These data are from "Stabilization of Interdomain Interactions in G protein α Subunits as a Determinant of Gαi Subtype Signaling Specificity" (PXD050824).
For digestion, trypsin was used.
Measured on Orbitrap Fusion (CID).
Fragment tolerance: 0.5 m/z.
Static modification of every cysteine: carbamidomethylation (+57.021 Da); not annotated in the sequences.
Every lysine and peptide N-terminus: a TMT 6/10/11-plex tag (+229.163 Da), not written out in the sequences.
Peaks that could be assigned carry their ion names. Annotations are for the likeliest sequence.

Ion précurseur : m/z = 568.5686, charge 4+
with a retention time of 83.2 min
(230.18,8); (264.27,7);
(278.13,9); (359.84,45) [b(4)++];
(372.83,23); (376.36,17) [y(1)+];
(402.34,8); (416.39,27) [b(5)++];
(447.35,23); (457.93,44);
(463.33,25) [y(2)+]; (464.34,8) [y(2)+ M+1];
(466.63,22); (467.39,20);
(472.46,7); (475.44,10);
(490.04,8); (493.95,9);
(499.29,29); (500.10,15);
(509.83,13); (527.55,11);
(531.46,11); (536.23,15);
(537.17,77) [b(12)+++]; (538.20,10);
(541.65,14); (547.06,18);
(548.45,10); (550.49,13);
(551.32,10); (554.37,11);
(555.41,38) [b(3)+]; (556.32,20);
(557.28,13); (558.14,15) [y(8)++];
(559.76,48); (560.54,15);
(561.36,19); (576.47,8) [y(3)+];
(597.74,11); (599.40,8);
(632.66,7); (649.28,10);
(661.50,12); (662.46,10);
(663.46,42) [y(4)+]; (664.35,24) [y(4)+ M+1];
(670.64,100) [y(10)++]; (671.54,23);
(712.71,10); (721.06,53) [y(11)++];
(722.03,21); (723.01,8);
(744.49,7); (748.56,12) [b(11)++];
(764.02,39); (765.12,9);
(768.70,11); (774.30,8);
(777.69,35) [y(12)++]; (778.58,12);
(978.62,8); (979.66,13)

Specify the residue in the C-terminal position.
K, that is, lysine.

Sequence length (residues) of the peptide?
Residue count: 16.

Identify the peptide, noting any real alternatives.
{"TSHYLTPQSNHLSLSK": "secure, 99%"}

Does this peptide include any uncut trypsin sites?
No, none.